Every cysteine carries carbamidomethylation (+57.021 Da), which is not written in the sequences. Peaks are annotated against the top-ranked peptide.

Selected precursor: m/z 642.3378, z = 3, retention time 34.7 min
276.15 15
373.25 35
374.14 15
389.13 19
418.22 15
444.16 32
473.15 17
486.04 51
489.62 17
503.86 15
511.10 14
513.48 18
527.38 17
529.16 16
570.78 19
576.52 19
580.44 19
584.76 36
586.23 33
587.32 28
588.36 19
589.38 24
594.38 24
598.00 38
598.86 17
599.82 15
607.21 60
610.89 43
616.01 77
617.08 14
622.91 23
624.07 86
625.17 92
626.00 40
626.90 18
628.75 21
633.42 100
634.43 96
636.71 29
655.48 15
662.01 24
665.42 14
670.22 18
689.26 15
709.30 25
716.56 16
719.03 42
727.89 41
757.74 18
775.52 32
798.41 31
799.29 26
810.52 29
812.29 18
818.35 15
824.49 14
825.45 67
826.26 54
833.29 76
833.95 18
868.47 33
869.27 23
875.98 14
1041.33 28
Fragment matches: 825.45 is y16++ | 584.76 is b11++ | 636.71 is prec-H2O+++ | 810.52 is b16-H2O++ | 670.22 is b13++ | 812.29 is b7 | 529.16 is y10++ | 276.15 is b2 | 875.98 is b17++
ID: FKAEQAHGANNGLDIALR [high]
Modified residues: none
Molecular formula: C83H133N27O26
Theoretical neutral mass: 1923.9915 Da
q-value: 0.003
Observed mass: 1923.992 Da

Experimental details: The protein sample was treated with trypsin for digestion. Fragmentation method: CID. Low-resolution MS/MS; allow 0.5 m/z on fragment masses.